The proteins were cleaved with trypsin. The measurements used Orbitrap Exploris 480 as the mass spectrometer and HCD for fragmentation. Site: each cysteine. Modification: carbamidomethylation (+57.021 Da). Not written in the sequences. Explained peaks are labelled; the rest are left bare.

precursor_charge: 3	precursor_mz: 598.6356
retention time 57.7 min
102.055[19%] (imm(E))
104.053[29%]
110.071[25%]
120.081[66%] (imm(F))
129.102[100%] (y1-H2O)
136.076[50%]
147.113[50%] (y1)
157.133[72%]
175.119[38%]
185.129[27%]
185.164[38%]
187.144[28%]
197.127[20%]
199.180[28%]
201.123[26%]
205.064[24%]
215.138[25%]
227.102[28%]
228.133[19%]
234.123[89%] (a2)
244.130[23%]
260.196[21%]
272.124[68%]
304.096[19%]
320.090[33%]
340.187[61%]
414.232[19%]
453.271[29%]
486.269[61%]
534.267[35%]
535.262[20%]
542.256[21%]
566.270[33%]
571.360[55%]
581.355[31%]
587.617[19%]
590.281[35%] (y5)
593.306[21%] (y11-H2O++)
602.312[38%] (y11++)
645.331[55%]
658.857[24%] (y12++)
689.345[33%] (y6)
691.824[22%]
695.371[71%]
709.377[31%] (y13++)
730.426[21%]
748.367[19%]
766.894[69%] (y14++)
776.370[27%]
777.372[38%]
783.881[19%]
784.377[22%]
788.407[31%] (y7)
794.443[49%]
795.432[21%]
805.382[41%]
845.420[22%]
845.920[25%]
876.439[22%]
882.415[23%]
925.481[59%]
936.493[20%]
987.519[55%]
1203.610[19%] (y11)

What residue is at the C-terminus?
K, lysine.

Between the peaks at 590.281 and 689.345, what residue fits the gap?
They sit 99.064 apart, and that matches valine (V) (residue mass 99.068).

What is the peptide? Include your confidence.
* NFDTIEASKVVEANEK (99%)

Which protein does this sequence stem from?
DNA gyrase subunit A (gyrA_2, A0A6N2X4L6, Bacteroides intestinalis), residues 497 to 512 (not unique: other genes encoding it, 6).

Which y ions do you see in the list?
y1, y5, y6, y7, y11, y12, y13 and y14.

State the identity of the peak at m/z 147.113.
That's y1 at m/z 147.113, in other words the last residue (K), charge 1+.

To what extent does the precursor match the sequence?
The calculated m/z comes out at 598.6354, for an error of +0.4 ppm.